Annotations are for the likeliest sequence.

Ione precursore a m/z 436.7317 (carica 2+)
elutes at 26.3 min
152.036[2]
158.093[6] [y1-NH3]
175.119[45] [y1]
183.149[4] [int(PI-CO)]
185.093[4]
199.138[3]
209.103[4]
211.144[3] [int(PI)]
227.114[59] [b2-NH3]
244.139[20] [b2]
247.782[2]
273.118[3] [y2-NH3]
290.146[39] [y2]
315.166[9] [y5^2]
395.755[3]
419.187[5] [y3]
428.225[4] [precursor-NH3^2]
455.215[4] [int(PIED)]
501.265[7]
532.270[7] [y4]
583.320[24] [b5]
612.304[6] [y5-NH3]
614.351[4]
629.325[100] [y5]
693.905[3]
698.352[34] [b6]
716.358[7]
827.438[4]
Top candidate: SRPIEDR [50%]; else SRPLEDR [50%]

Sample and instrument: Material from Arabidopsis thaliana was analysed. Proteins were proteolysed with trypsin.